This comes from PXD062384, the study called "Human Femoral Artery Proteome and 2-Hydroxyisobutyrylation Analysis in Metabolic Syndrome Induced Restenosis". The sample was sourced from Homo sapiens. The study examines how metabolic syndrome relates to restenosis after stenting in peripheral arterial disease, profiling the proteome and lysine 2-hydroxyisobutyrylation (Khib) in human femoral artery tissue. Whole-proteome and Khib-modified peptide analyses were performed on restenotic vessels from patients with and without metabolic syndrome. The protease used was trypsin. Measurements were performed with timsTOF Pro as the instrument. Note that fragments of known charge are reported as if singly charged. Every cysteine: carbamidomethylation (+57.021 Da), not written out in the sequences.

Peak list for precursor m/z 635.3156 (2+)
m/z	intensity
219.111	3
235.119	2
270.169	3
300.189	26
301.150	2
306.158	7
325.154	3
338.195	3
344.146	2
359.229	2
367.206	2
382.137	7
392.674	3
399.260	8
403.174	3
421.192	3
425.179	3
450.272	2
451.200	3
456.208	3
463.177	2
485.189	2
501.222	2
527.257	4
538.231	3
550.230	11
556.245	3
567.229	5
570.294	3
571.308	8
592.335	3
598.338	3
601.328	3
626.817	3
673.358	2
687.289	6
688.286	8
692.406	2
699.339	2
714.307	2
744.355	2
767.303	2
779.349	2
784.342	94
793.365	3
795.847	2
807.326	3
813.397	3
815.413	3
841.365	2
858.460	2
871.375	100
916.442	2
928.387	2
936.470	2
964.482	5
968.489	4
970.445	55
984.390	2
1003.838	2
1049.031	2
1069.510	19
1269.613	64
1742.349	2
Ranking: {"SLVVSPHEDMR": "99%"}
Modified residues: none | Precursor error: -1.3 ppm | Matched intensity: 64% | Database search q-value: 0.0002 | Protein: Serine/threonine-protein kinase mTOR (MTOR, P42345) | Taxon: Homo sapiens | Order taken from the database: S1-L2, M10-R11
Annotation: 306.158 [y2] | 421.192 [y3] | 550.230 [y4] | 687.289 [y5] | 344.146 [y5(2+)] | 784.342 [y6] | 392.674 [y6(2+)] | 871.375 [y7] | 970.445 [y8] | 1069.510 [y9] | 300.189 [b3] | 399.260 [b4] | 964.482 [b9] | 403.174 [y3-H2O] | 235.119 [int PH] | 382.137 [int HED]